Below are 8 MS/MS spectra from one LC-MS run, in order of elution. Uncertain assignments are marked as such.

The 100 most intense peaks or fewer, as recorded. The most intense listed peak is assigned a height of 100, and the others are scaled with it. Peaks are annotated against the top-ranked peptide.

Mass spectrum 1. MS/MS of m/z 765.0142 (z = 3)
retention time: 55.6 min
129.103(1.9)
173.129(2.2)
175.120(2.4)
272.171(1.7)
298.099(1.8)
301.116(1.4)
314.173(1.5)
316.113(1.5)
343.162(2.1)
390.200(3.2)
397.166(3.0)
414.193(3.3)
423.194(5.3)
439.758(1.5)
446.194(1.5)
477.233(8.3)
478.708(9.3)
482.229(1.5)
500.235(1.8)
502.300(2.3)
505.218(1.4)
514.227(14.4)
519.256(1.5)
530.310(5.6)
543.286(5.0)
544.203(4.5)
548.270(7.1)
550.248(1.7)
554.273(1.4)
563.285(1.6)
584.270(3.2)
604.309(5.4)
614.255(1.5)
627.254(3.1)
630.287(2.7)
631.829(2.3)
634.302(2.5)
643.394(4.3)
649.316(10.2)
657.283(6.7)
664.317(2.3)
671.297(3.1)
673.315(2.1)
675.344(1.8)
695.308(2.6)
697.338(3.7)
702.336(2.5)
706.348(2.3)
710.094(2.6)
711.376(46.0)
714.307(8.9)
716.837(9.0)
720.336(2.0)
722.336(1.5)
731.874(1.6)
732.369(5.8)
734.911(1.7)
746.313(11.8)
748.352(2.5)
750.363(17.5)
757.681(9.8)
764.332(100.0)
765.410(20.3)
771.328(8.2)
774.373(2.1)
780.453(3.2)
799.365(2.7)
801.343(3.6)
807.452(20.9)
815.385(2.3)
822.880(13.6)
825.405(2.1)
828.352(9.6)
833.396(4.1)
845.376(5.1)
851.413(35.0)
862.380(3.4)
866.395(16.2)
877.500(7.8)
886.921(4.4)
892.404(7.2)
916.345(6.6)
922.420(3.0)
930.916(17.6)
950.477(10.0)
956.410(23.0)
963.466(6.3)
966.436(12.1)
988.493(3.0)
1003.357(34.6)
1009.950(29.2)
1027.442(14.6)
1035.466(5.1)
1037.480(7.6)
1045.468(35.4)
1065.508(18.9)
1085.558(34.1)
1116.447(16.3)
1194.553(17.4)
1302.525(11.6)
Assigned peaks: 390.200 is y4, 477.233 is y5 +S, 548.270 is y6 +A, 649.316 is y7 +T, 750.363 is y8 +T, 851.413 is y9 +T, 950.477 is y10 +V, 1065.508 is y11 +D, 1194.553 is y12 +E, 298.099 is b2 +C[Carbamidomethyl]H, 397.166 is b3 +V, 544.203 is b4 +M[Oxidation], 657.283 is b5 +L, 714.307 is b6 +G, 771.328 is b7 +G, 828.352 is b8 +G, 956.410 is b9 +Q, 478.708 is b9^2, 1027.442 is b10 +A, 514.227 is b10^2, 129.103 is y1-H2O, 833.396 is y9-H2O, 505.218 is b10-H2O^2, 316.113 is internal-AED
Likeliest peptide: C[Carbamidomethyl]HVM[Oxidation]LGGGQAAEDVTTTASGEGK picked at isotope +1 - 0.99
Matched intensity: 28%
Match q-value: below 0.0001
Organism: Toxoplasma gondii
Residues whose order the peaks leave open: C1-H2, G20-K23

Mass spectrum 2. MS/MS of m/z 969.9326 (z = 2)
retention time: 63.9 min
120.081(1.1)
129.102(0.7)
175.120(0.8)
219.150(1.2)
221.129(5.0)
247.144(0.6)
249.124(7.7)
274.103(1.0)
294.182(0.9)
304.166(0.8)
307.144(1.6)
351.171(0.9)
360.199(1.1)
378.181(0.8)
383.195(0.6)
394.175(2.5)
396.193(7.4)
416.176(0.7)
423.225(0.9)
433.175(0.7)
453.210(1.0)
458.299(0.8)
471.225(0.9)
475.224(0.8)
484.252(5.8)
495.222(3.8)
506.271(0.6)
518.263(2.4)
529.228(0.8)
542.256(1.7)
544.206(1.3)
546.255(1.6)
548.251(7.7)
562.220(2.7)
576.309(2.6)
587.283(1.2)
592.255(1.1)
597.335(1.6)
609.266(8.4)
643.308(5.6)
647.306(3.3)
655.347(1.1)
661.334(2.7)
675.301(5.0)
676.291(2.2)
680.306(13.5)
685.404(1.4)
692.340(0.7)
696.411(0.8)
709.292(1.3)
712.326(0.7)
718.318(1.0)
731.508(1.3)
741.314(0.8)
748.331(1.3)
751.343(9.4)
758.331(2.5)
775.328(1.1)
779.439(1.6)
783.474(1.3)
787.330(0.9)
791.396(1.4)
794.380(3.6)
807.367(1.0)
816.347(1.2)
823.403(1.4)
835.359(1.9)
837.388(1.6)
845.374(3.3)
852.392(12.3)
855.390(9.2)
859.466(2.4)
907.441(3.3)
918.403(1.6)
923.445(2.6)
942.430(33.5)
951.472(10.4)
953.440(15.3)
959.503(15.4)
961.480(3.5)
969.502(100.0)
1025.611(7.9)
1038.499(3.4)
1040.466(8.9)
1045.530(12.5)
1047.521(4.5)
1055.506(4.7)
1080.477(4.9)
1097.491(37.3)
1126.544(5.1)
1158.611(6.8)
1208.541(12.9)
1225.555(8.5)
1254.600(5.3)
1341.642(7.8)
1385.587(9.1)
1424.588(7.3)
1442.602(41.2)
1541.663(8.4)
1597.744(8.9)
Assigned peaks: 307.144 is y2 +C[Carbamidomethyl]K, 394.175 is y3 +S, 495.222 is y4 +T, 609.266 is y5 +N, 680.306 is y6 +A, 751.343 is y7 +A, 852.392 is y8 +T, 953.440 is y9 +T, 1040.466 is y10 +S, 1097.491 is y11 +G, 1225.555 is y12 +Q, 1385.587 is y13 +C[Carbamidomethyl], 1442.602 is y14 +G, 1541.663 is y15 +V, 918.403 is y17^2 +FF, 249.124 is b2 +TF, 396.193 is b3 +F, 129.102 is y1-H2O, 835.359 is y8-NH3, 1080.477 is y11-NH3, 1208.541 is y12-NH3, 1424.588 is y14-H2O, 378.181 is b3-H2O, 221.129 is a2, 219.150 is internal-FV-CO, 247.144 is internal-FV, 304.166 is internal-FVG, 120.081 is imm F
Likeliest peptide: TFFVGC[Carbamidomethyl]QGSTTAANTSC[Carbamidomethyl]K picked at isotope +2 - 0.99
Matched intensity: 41%
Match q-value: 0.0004
Organism: Toxoplasma gondii
Residues whose order the peaks leave open: C17-K18

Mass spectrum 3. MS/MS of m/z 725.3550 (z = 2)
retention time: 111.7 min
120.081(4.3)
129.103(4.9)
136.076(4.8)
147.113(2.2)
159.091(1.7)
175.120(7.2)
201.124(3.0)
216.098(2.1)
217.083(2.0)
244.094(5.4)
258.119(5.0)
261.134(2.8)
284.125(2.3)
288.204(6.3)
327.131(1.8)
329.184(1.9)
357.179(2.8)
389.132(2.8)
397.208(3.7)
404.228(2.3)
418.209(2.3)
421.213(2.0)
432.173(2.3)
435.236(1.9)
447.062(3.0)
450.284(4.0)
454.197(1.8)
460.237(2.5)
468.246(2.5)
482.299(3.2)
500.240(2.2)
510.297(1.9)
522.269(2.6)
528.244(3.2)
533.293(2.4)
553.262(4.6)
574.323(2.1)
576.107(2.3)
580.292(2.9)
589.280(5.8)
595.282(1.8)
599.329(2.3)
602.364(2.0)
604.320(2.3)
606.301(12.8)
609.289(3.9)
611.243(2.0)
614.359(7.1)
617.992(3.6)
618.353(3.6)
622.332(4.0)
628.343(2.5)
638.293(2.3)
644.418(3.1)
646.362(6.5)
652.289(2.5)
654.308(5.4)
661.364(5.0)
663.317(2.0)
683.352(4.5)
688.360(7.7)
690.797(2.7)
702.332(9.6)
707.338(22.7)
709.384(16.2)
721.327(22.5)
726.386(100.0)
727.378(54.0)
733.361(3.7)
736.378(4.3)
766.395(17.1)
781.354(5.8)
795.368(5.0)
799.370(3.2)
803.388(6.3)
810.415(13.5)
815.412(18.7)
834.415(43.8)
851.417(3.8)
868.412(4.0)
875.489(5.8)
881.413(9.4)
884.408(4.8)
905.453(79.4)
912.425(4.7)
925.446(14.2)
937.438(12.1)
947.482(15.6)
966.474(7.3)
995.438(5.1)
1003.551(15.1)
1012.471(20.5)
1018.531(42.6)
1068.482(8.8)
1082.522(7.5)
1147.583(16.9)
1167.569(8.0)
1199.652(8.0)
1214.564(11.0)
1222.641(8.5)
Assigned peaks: 175.120 is y1 +R, 606.301 is y4 +W[Dioxidation]NV, 721.327 is y5 +D, 834.415 is y6 +L, 905.453 is y7 +A, 1018.531 is y8 +L, 1147.583 is y9 +E, 432.173 is b4, 589.280 is y4-NH3, 357.179 is internal-NEL, 159.091 is imm W
Likeliest peptide: STNELALDW[Dioxidation]NVR - 0.85 or something unlisted - 0.15
Matched intensity: 27%
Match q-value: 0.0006
Residues whose order the peaks leave open: S1-N3, W9-V11

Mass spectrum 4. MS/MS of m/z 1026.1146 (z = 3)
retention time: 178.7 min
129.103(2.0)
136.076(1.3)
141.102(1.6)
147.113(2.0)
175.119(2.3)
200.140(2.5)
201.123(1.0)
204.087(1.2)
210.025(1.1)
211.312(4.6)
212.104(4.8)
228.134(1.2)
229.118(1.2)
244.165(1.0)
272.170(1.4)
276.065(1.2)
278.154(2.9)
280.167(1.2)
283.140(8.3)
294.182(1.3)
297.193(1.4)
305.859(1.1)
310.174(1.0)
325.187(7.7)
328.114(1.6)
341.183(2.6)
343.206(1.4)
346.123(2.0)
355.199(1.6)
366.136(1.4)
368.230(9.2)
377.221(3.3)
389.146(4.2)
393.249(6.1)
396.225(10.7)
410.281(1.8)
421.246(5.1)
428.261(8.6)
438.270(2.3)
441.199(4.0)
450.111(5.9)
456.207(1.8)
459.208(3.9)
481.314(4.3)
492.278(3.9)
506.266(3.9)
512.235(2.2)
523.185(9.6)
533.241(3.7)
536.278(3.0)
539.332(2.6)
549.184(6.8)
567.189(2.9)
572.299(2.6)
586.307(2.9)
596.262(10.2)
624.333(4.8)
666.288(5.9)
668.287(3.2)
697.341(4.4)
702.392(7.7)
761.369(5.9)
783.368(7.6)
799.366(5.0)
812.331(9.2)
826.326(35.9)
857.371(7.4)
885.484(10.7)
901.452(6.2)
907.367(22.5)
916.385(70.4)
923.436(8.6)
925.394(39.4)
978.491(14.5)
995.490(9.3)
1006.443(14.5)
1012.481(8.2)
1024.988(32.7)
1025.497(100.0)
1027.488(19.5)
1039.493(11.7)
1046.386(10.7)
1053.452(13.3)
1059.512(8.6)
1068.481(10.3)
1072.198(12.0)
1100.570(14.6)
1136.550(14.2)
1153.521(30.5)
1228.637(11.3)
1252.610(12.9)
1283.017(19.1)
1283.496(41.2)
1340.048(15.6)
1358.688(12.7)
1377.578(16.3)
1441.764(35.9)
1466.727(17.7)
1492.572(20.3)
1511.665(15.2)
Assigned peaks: 147.113 is y1 +K, 278.154 is y2 +M, 377.221 is y3 +V, 506.266 is y4 +E, 666.288 is y5 +C[Carbamidomethyl], 826.326 is y6 +C[Carbamidomethyl], 925.394 is y7 +V, 1053.452 is y8 +Q, 916.385 is y14^2, 1283.017 is y20^2, 283.140 is b3 +APN, 396.225 is b4 +L, 624.333 is b6 +LD, 129.103 is y1-H2O, 492.278 is b5-NH3, 783.368 is b14-NH3^2, 1340.048 is b22-H2O^2, 141.102 is a2, 368.230 is a4, 325.187 is internal-PNL, 328.114 is internal-DPD, 341.183 is internal-PDK, 346.123 is internal-DET, 389.146 is internal-LC[Carbamidomethyl]D, 438.270 is internal-PNLL, 450.111 is internal-C[Carbamidomethyl]C[Carbamidomethyl]E, 456.207 is internal-DPDK, 459.208 is internal-LDET, 549.184 is internal-VC[Carbamidomethyl]C[Carbamidomethyl]E, 567.189 is internal-DC[Carbamidomethyl]YQ, 136.076 is imm Y
Likeliest peptide: APNLLDETLC[Carbamidomethyl]DPDKDC[Carbamidomethyl]YQVC[Carbamidomethyl]C[Carbamidomethyl]EVMK picked at isotope +3 - 0.99
Matched intensity: 31%
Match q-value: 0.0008
Organism: Toxoplasma gondii
Residues whose order the peaks leave open: A1-N3, E7-D11, P12-Y17

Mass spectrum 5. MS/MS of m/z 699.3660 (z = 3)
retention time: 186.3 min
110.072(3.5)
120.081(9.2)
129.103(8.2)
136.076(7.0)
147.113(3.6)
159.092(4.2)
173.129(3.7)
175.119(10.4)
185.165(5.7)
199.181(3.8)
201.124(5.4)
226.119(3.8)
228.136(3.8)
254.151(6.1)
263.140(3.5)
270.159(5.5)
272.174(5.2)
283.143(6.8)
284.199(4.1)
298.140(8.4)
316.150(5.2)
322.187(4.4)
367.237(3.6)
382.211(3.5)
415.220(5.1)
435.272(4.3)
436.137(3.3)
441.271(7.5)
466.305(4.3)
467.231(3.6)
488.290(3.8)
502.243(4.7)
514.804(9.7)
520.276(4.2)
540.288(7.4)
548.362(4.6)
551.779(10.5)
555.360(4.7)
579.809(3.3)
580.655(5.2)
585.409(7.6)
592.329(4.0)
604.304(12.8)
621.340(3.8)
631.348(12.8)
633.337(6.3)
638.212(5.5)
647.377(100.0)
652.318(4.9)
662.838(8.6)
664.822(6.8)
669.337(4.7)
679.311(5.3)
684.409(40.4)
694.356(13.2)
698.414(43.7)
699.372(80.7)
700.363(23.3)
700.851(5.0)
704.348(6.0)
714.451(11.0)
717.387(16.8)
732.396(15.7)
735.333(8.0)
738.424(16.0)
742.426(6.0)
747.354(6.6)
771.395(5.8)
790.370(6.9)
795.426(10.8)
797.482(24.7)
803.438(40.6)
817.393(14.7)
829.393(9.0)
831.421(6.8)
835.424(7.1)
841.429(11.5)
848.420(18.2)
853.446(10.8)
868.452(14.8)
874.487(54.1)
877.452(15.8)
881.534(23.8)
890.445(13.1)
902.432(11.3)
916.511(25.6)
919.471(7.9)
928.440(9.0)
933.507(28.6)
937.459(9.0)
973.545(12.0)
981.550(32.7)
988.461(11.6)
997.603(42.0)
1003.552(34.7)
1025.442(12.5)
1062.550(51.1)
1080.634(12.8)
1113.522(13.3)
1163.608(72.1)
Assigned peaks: 175.119 is y1 +R, 585.409 is y5, 714.451 is y6 +E, 874.487 is y7 +C[Carbamidomethyl], 973.545 is y8 +V, 735.333 is b7, 848.420 is b8 +L, 919.471 is b9 +A, 902.432 is b9-NH3, 110.072 is imm H
Likeliest peptide: QSPHLDGLASN[Deamidated]VC[Carbamidomethyl]ELVVVR picked at isotope +2 - 0.45 or QSPHLDGLASNVC[Carbamidomethyl]ELVVVR picked at isotope +3 - 0.20 or something unlisted - 0.35
The 1 Da shift has two readings: isotope or deamidation.

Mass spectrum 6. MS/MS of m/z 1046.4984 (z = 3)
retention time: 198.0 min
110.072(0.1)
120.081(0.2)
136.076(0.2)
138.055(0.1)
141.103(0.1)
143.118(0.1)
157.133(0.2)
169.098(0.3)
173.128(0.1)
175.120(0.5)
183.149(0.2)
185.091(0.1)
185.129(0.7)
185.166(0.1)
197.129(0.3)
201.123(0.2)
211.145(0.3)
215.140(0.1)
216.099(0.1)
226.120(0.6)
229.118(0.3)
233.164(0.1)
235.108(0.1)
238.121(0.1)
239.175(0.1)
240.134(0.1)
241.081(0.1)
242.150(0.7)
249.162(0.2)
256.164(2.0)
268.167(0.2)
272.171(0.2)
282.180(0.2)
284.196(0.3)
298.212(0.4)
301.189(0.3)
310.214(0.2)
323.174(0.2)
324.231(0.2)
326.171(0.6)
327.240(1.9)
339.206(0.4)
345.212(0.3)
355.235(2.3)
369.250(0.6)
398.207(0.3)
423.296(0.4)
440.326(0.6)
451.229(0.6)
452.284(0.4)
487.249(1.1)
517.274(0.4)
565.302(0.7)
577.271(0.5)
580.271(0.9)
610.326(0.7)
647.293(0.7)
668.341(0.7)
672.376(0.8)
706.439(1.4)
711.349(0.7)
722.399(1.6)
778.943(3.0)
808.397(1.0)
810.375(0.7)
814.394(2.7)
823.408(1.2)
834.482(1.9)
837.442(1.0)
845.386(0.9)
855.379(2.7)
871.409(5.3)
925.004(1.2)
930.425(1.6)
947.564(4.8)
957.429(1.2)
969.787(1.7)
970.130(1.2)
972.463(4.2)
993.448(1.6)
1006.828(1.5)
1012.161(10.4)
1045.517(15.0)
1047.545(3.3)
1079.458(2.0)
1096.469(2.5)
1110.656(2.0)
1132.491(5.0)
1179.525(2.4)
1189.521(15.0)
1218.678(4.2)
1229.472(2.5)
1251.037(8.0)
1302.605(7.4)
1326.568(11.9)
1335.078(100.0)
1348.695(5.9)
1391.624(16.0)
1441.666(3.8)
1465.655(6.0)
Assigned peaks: 175.120 is y1 +R, 451.229 is y3 +FE, 226.120 is y3^2, 580.271 is y4 +E, 1096.469 is y8, 855.379 is y13^2, 1251.037 is y21^2, 1335.078 is y23^2 +PA, 1391.624 is y24^2 +L, 185.129 is b2 +LA, 256.164 is b3 +A, 355.235 is b4 +V, 1326.568 is y23-NH3^2, 157.133 is a2, 327.240 is a4, 141.103 is internal-PA-CO, 169.098 is internal-PA, 173.128 is internal-TV-CO, 183.149 is internal-LP-CO, 201.123 is internal-TV, 211.145 is internal-LP, 216.099 is internal-AGS, 229.118 is internal-VE, 242.150 is internal-AAV, 282.180 is internal-LPA, 284.196 is internal-AVL, 310.214 is internal-VLP, 120.081 is imm F
Likeliest peptide: LAAVLPAGSTVTAC[Carbamidomethyl]DRNDVENC[Carbamidomethyl]IEEFER picked at isotope +1 - 0.60 or something unlisted - 0.40

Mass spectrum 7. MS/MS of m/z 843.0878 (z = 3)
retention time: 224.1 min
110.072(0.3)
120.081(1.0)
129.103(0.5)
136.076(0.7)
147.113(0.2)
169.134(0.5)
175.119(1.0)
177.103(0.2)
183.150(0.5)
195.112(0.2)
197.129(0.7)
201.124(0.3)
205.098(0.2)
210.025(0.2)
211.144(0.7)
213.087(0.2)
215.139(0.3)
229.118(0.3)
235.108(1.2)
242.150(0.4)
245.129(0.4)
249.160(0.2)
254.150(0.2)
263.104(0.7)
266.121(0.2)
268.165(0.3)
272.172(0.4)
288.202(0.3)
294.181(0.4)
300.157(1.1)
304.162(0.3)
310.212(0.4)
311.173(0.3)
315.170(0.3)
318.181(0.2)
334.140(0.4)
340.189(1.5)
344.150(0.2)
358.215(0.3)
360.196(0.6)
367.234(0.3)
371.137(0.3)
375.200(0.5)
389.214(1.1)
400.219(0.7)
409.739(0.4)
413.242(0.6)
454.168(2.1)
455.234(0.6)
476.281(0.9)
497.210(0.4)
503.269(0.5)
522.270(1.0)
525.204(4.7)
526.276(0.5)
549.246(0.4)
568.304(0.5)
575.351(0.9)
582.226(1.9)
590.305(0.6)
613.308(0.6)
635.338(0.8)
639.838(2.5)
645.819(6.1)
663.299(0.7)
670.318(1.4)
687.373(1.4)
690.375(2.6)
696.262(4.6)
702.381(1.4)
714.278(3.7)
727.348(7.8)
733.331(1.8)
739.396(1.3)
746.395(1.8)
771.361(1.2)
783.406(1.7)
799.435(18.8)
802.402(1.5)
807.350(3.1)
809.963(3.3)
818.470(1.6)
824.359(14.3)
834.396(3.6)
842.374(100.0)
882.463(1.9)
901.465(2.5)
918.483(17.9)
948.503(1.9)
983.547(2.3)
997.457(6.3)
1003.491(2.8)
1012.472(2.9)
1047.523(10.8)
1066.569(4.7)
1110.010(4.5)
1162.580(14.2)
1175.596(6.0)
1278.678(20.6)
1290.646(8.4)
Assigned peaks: 175.119 is y1 +R, 288.202 is y2 +I, 476.281 is y4 +ST, 575.351 is y5 +V, 690.375 is y6 +D, 818.470 is y7 +K, 409.739 is y7^2, 1278.678 is y11, 639.838 is y11^2, 197.129 is b2 +VP, 310.212 is b3 +L, 948.503 is y8-NH3, 687.373 is y12-H2O^2, 169.134 is a2, 120.081 is imm F
Likeliest peptide: VPLFGGAM[Oxidation]AC[Carbamidomethyl]DLPDTFKDVSTIR picked at isotope +1 - 0.90
Matched intensity: 11%
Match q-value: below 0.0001
Organism: Toxoplasma gondii
Residues whose order the peaks leave open: V1-P2, F4-L12, P13-F16, S20-T21

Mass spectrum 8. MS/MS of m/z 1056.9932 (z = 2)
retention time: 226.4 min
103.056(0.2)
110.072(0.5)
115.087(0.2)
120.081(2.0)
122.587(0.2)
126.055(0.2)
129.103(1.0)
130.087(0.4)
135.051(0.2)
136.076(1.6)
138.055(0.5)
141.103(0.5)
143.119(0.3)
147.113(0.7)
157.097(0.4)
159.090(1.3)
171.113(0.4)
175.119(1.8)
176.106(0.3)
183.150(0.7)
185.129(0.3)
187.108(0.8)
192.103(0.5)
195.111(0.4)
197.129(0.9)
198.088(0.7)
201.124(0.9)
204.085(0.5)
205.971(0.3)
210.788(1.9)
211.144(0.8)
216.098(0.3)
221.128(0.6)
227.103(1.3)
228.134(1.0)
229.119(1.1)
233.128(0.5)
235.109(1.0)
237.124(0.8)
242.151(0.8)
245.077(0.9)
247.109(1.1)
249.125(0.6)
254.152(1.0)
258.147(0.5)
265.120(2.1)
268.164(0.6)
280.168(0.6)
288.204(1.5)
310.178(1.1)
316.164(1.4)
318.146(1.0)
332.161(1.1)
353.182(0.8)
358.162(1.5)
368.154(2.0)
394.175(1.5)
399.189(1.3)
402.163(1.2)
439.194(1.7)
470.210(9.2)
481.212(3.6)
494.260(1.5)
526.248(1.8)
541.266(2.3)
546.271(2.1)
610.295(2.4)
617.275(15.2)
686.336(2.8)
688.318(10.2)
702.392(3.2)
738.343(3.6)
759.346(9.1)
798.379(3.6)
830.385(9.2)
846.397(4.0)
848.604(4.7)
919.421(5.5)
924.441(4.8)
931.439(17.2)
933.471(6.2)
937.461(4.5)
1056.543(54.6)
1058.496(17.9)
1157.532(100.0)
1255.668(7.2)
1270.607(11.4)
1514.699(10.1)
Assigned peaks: 147.113 is y1 +K, 310.178 is y2 +Y, 470.210 is y3 +C[Carbamidomethyl], 617.275 is y4 +F, 688.318 is y5 +A, 759.346 is y6 +A, 830.385 is y7 +A, 931.439 is y8 +T, 1157.532 is y10 +PE, 1270.607 is y11 +L, 1514.699 is y13 +DE, 924.441 is y16^2 +FSV, 265.120 is b2 +YT, 129.103 is y1-H2O, 130.087 is y1-NH3, 798.379 is y14-H2O^2, 247.109 is b2-H2O, 394.175 is b3-H2O, 481.212 is b4-H2O, 237.124 is a2, 183.150 is internal-LP-CO, 187.108 is internal-SV, 211.144 is internal-LP, 221.128 is internal-TF-CO, 227.103 is internal-PE, 235.109 is internal-FS, 245.077 is internal-DE, 249.125 is internal-TF, 358.162 is internal-DEL, 399.189 is internal-PETA, 541.266 is internal-PETAAA, 120.081 is imm F, 136.076 is imm Y
Likeliest peptide: YTFSVDELPETAAAFC[Carbamidomethyl]YK picked at isotope +1 - 0.99
Matched intensity: 60%
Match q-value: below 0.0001
Organism: Toxoplasma gondii
Residues whose order the peaks leave open: Y1-T2, F3-V5, D6-E7, P9-E10

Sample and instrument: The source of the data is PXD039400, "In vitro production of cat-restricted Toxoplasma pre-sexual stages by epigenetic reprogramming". Species listed for the study: Homo sapiens and Toxoplasma gondii RH. Recorded for this sample: strain: RH AP2XII-1 mAID / AP2XI-2 mAID; material: infected human foreskin fibroblast cells; genotype: AP2XII-1 and AP2XI-2 conditional double knockdown (auxin-inducible degron); treatment: indole-3-acetic acid (AP2 depletion); time: 48 h; medium: DMEM with 10% fetal bovine serum. Proteins were proteolysed with trypsin. Analysis was carried out on Q Exactive HF.